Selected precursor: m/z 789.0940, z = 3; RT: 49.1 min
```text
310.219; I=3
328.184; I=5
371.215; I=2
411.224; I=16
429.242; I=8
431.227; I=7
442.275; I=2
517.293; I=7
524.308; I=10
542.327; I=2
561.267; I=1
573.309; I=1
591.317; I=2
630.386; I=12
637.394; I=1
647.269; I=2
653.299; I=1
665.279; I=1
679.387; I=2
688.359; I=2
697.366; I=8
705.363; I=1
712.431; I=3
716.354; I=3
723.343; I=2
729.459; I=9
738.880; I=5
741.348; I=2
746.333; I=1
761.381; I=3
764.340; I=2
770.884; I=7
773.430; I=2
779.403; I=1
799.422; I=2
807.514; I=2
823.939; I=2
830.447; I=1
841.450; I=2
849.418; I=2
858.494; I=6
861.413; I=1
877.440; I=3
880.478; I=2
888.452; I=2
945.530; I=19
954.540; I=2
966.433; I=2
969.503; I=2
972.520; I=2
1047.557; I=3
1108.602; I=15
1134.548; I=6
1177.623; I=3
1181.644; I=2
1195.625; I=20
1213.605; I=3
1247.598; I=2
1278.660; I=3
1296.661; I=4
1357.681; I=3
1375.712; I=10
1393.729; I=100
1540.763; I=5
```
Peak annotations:
  517.293 y4
  630.386 y5
  729.459 y6
  858.494 y7
  945.530 y8
  1108.602 y9
  1195.625 y10
  1296.661 y11
  1393.729 y12
  697.366 y12++
  1540.763 y13
  770.884 y13++
  328.184 b3
  429.242 b4
  542.327 b5
  712.431 b7
  841.450 y7-NH3
  1177.623 y10-H2O
  1278.660 y11-H2O
  1375.712 y12-H2O
  688.359 y12-H2O++
  411.224 b4-H2O
  524.308 b5-H2O
  637.394 b6-H2O
  954.540 b9-H2O
  665.279 PTSYSE internal
Plausible peptides: {"DVLTILGLM(+15.99)PTSYSEVLEQLK": "possible, 50%", "DVLTIIGLM(+15.99)PTSYSEVLEQLK": "possible, 50%"}
The I/L forms fit the peaks equally well.
Neutral mass: 2364.260 Da

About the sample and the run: Species of origin: Arabidopsis thaliana. Sample details: strain: Col-0; time: 2.5 weeks growth; medium: soil, 16 hour photoperiod. Enzymatic digestion was performed using trypsin. Run on Q Exactive.